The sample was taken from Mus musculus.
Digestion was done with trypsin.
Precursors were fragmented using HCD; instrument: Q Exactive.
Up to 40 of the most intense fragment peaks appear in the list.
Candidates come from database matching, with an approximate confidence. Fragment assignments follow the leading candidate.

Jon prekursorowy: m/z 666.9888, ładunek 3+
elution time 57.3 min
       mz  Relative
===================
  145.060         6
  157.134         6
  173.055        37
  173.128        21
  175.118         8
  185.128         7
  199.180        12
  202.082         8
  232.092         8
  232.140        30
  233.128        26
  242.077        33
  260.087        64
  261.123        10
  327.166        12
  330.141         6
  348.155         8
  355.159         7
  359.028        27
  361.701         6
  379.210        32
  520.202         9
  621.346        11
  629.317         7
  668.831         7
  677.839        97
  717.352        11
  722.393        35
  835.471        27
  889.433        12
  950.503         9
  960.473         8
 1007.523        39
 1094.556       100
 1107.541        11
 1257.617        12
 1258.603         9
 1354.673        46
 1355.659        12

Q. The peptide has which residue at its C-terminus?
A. Arginine, R.

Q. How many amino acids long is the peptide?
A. Residue count: 18.

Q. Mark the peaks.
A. {"145.060": "a2", "157.134": "internal LA-CO", "173.055": "b2", "175.118": "y1", "185.128": "internal LA", "202.082": "internal SN", "232.092": "a3", "232.140": "y2", "233.128": "internal PY-CO", "242.077": "b3-H2O", "260.087": "b3", "261.123": "internal PY", "330.141": "internal PYS-H2O", "348.155": "internal PYS", "355.159": "b4-H2O", "361.701": "y5 2+", "379.210": "y3", "520.202": "internal PYSGD", "621.346": "y4", "629.317": "y10 2+", "668.831": "y11-H2O 2+", "677.839": "y11 2+", "722.393": "y5", "835.471": "y6", "950.503": "y7", "1007.523": "y8", "1094.556": "y9", "1257.617": "y10", "1354.673": "y11"}

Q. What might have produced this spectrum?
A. DGSLASNPYSGDLTK[GG]FGR
Est. probability: 0.99
Other possibilities: nothing close

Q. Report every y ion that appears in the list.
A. y1, y2, y3, y4, y5, y6, y7, y8, y9, y10 and y11.